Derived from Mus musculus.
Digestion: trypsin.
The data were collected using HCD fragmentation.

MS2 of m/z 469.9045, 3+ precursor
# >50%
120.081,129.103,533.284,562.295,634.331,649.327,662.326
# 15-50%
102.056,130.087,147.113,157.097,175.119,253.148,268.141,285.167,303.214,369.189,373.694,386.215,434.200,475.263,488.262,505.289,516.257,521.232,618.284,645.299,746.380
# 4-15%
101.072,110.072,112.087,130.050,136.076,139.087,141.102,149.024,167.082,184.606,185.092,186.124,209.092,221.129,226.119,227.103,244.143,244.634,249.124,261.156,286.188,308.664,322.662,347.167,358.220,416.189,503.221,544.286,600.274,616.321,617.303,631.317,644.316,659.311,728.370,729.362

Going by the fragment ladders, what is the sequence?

At charge 3+, a precursor m/z of 469.9045 gives a neutral mass of 1406.692 Da.

The y-ion series, read from the C-terminus, with a start of 19.018 (water plus a proton):
y1 147.113: +128.095 = K
y2 303.214: +156.101 = R
y4 475.263: +172.049 = tentatively D + G, order unknown
y5 562.295: +87.032 = S
y6 649.327: +87.032 = S
y7 746.380: +97.053 = P
Taking the last y ion from MH+ leaves 661.32 = a stretch that the mass alone does not identify

b-ion ladder, read starting at the N-terminus, from a single proton (1.007):
b2 285.167: +284.160 = tentatively Q + R, order unknown
b3 386.215: +101.048 = T
b4 533.284: +147.069 = F
b5 662.326: +129.042 = E

Together the steps give [gap 284.160]TFEPSS[gap 172.049]RK, with each open stretch written as its mass.

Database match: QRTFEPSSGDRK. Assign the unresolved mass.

284.160: QR, 284.160 by calculation
172.049: GD, 172.048 by calculation
The whole peptide comes to 1406.690 Da, against 1406.692 measured.

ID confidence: 0.99
Peaks accounted for: 147.113: y1 +K, 303.214: y2 +R, 475.263: y4 +GD, 562.295: y5 +S, 649.327: y6 +S, 746.380: y7 +P, 373.694: y7 2+, 285.167: b2 +QR, 386.215: b3 +T, 533.284: b4 +F, 662.326: b5 +E, 129.103: y1-H2O, 130.087: y1-NH3, 286.188: y2-NH3, 544.286: y5-H2O, 631.317: y6-H2O, 728.370: y7-H2O, 268.141: b2-NH3, 369.189: b3-NH3, 184.606: b3-H2O 2+, 516.257: b4-NH3, 644.316: b5-H2O, 645.299: b5-NH3, 322.662: b5-H2O 2+, 101.072: a1, 358.220: a3, 505.289: a4, 634.331: a5, 157.097: int(PS-CO), 167.082: int(PS-H2O), 185.092: int(PS), 209.092: int(EP-H2O), 221.129: int(TF-CO), 227.103: int(EP), 249.124: int(TF), 416.189: int(SGDR), 600.274: int(PSSGDR), 102.056: Imm-E, 112.087: Imm-R-NH3, 120.081: Imm-F